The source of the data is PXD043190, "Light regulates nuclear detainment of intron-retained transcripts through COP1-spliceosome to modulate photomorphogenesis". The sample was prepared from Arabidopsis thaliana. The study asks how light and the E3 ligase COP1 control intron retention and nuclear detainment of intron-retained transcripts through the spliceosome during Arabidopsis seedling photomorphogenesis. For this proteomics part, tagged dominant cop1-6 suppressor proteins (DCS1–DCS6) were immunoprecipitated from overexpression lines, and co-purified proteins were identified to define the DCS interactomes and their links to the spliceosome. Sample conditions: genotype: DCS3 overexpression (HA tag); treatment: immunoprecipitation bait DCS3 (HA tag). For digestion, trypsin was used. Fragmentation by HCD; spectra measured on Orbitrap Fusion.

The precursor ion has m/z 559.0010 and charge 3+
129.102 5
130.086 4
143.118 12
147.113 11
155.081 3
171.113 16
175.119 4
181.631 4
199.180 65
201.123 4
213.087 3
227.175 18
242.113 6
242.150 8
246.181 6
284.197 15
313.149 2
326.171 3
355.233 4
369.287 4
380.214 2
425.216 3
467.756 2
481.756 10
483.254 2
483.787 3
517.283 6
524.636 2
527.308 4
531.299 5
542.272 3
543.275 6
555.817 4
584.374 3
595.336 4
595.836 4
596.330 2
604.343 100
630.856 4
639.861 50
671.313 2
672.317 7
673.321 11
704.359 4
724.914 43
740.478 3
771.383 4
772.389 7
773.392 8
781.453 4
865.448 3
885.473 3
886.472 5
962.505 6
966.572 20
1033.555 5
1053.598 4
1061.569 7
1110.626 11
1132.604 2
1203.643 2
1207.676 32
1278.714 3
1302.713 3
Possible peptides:
1) LIGIAPGSPERPQLVK, probability 99%
Modified residues: none
Formula: C76H131N21O21
Mass error: -1.0 ppm
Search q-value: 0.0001
Measured neutral mass: 1673.981 Da
Matched peaks: {"129.10": "y1-H2O", "130.09": "y1-NH3", "143.12": "IG-CO internal", "147.11": "y1", "155.08": "PG internal", "171.11": "IG internal", "199.18": "a2", "227.18": "b2", "242.11": "PGS internal", "242.15": "QL internal", "246.18": "y2", "284.20": "b3", "313.15": "APGS internal", "355.23": "IGIA internal", "483.79": "y8++", "527.31": "y9++", "555.82": "y10++", "584.37": "y5", "595.34": "y11-H2O++", "595.84": "y11-H2O++ M+1", "604.34": "y11++", "630.86": "y12-H2O++", "639.86": "y12++", "724.91": "y14++", "740.48": "y6", "781.45": "y15++", "966.57": "y8", "1053.60": "y9", "1110.63": "y10", "1207.68": "y11", "1278.71": "y12"}